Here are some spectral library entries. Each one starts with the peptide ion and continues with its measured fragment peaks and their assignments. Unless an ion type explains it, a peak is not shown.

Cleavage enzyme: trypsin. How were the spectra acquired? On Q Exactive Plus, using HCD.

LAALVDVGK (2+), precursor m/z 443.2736
129.102/999 <y1-18>; 157.134/970 <a2>; 185.129/702 <b2>; 147.113/455 <y1>; 130.086/379 <y1-17>;
303.203/318 <y3>; 204.134/308 <y2>; 256.166/176 <b3>; 517.299/145 <y5>; 418.230/142 <y4>;
701.420/137 <y7>; 399.223/135 <internal-ALVD>; 186.122/107 <y2-18>; 328.186/95 <internal-LVD>; 187.108/91 <y2-17>;
630.386/74 <y6>; 772.462/67 <y8>
Match probability: 0.99

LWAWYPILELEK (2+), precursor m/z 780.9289
136.076/999 <immonium Y>; 159.091/933 <immonium W>; 300.171/921 <b2>; 272.176/711 <a2>; 129.102/624 <y1-18>;
841.503/358 <y7>; 147.113/350 <y1>; 371.206/307 <b3>; 453.271/293 <internal-PILE>; 324.227/261 <internal-PIL>;
130.086/244 <y1-17>; 631.363/142 <y5>; 1004.564/134 <y8>; 566.352/86 <internal-PILEL>; 389.238/84 <y3>
Match probability: 0.99